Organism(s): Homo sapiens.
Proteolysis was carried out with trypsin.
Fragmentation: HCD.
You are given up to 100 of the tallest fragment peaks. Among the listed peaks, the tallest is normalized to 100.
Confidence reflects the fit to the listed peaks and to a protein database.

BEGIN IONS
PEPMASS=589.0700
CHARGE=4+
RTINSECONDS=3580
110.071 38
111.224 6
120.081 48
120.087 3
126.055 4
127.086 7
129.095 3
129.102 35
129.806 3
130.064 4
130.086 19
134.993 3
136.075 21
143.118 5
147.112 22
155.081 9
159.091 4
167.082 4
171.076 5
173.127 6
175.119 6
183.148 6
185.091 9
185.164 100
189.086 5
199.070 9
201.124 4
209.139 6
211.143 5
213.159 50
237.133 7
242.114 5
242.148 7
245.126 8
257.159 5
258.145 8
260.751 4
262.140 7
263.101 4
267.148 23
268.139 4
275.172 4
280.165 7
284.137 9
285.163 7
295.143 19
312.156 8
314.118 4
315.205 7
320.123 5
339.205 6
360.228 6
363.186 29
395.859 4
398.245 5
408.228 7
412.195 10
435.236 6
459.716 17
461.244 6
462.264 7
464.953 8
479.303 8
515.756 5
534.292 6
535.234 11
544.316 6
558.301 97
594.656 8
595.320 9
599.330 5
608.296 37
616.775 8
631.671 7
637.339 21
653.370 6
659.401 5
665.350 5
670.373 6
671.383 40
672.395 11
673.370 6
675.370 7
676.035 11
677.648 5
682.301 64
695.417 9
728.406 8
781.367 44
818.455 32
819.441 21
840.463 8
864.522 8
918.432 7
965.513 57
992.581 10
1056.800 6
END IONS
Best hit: ESILQRPLSLPSLHVFGDTDK isolated at M+1
How sure: 90%
Elemental formula: C105H170N28O33; Theoretical neutral mass: 2351.2485 Da; Intensity explained: 33%; Protein: Esterase OVCA2 (OVCA2, Q8WZ82); Residues: 160-180; Taxon: Homo sapiens
Assignments: {"110.071": "immonium H", "120.081": "immonium F", "129.102": "y1-H2O+", "130.086": "y1-NH3+", "147.112": "y1+", "189.086": "a2+", "199.070": "b2-H2O+", "262.140": "y2+", "312.156": "b3-H2O+", "320.123": "internal FGD", "363.186": "y3+", "435.236": "internal PSLH", "459.716": "y8++", "535.234": "y5+", "594.656": "y16+++", "608.296": "y11++", "637.339": "y17+++", "682.301": "y6+", "781.367": "y7+", "918.432": "y8+"}